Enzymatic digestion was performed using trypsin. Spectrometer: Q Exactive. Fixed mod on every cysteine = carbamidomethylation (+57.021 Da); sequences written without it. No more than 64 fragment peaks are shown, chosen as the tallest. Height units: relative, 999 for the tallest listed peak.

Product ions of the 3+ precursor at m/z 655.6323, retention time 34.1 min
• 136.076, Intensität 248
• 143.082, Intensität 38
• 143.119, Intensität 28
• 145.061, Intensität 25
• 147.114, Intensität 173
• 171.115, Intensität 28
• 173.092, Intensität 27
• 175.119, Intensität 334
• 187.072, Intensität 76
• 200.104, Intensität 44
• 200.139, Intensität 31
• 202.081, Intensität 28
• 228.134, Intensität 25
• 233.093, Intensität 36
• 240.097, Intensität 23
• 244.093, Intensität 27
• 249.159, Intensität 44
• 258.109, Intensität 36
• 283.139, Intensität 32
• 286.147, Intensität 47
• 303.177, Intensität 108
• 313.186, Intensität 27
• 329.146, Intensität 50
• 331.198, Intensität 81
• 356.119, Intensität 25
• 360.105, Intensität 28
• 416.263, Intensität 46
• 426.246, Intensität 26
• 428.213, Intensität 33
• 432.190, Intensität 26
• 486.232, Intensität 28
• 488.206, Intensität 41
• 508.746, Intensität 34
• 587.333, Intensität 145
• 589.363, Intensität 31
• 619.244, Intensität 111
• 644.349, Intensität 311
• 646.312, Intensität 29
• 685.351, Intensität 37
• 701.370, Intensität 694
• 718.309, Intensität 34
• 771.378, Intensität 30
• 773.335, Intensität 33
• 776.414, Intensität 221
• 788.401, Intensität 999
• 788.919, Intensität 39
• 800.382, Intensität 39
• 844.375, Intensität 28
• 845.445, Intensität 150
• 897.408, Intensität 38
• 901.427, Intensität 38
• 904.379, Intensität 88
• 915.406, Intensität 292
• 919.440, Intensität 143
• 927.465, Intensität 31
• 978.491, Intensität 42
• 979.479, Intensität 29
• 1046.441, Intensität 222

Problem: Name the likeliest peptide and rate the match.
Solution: {"AAGEVKEDDMMSGGGNIQR": "99%"}

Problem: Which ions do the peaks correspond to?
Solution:
* 788.401 = y8
* 701.370 = y7
* 175.119 = y1
* 644.349 = y6
* 915.406 = b9
* 1046.441 = b10
* 587.333 = y5
* 919.440 = y9
* 303.177 = y2
* 187.072 = int(GE)
* 329.146 = b4
* 286.147 = y2-NH3
* 416.263 = y3
* 200.104 = b3
* 800.382 = b8
* 901.427 = y9-H2O
* 143.082 = b2
* 685.351 = b7
* 258.109 = int(AGE)
* 428.213 = b5
* 200.139 = int(NI-CO)
* 771.378 = y8-NH3
* 202.081 = int(SGG)
* 360.105 = int(EDD)
* 228.134 = int(NI)
* 145.061 = int(SG)
* 240.097 = int(AGE-H2O)

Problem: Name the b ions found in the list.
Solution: b2, b3, b4, b5, b7, b8, b9 and b10.